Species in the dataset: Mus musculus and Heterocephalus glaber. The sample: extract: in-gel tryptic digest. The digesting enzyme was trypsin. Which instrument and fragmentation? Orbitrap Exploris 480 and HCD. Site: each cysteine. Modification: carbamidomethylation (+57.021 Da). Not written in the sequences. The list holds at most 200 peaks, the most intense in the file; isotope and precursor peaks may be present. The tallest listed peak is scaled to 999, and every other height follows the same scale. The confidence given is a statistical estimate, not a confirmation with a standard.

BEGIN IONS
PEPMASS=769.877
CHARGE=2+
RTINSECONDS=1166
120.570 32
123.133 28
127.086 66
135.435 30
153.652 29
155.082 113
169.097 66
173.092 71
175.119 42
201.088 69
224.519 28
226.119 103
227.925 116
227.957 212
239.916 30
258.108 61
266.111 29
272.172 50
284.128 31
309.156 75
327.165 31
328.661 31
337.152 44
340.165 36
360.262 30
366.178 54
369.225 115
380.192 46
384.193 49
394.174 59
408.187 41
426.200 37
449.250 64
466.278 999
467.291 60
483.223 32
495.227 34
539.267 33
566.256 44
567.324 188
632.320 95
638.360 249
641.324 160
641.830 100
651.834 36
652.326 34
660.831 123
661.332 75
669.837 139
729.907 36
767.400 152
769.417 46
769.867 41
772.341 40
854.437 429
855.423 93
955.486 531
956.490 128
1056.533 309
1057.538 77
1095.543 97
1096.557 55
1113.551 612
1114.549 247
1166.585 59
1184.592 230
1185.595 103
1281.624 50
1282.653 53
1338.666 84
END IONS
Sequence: AEGPAGTTSEATPPPR, 99%
PTMs: none
Formula: C64H103N19O25
Explained intensity: 81%
Bonds covered: 14 of 15
From protein: LRP chaperone MESD (Mesd, G5BEZ0)
Position in protein: 30-45
Species: Heterocephalus glaber
Neutral mass: 1537.739 Da
Cleavage: one end was not made by the enzyme
Stretches of unproven order: A1-E2
Identified fragments: int(GP-CO) (127.09) | int(GP) (155.08) | int(PA) (169.10) | a2+ (173.09) | y1+ (175.12) | b2+ (201.09) | int(GPA) (226.12) | b3+ (258.11) | y2+ (272.17) | int(PAGT) (327.17) | b4-H2O+ (337.15) | y3+ (369.23) | b5-H2O+ (408.19) | b5+ (426.20) | y4-NH3+ (449.25) | y4+ (466.28) | b6+ (483.22) | b7-H2O+ (566.26) | y5+ (567.32) | y13-H2O++ (632.32) | y6+ (638.36) | y13++ (641.32) | y13++ isotope (641.83) | y14-H2O++ (660.83) | y14-H2O++ isotope (661.33) | y14++ (669.84) | y7+ (767.40) | b9+ (772.34) | y8+ (854.44) | y9+ (955.49) | y9+ isotope (956.49) | y10+ (1056.53) | y10+ isotope (1057.54) | y11-H2O+ (1095.54) | y11+ (1113.55) | y11+ isotope (1114.55) | y12-H2O+ (1166.59) | y12+ (1184.59) | y12+ isotope (1185.60) | y14+ (1338.67)